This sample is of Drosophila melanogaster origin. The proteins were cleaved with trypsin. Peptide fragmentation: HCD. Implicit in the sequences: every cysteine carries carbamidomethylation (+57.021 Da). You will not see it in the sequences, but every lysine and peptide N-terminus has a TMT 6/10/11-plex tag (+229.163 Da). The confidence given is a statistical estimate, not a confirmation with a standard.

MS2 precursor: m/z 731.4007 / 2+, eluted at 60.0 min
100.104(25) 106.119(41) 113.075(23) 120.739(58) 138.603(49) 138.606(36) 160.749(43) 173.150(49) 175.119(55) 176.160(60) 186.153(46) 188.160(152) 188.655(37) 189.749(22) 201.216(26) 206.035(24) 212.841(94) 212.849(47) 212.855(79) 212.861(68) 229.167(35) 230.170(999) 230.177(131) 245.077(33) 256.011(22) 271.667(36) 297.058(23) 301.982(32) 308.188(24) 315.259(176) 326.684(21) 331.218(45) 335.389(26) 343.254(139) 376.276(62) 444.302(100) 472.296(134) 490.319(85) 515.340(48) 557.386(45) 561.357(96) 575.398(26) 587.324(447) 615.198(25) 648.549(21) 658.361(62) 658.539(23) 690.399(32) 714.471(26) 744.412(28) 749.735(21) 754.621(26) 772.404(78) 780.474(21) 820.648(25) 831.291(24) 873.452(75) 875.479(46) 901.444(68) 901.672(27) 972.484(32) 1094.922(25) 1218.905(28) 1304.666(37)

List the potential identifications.
LEDANEAGGK - high

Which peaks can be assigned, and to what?
cleaved tag at 230.170 | a1 at 315.259 | b1 at 343.254 | y1 at 376.276 | a2 at 444.302 | b2 at 472.296 | y3 at 490.319 | y4 at 561.357 | b3 at 587.324 | b4 at 658.361 | y5 at 690.399 | a5 at 744.412 | b5 at 772.404 | a6 at 873.452 | y7 at 875.479 | b6 at 901.444 | b7 at 972.484

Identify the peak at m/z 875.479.
At m/z 875.479: y7, corresponding to the last 7 residues (ANEAGGK), charge 1+.

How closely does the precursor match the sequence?
Calc. m/z 731.4011, error -0.6 ppm.

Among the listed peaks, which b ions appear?
b1, b2, b3, b4, b5, b6 and b7.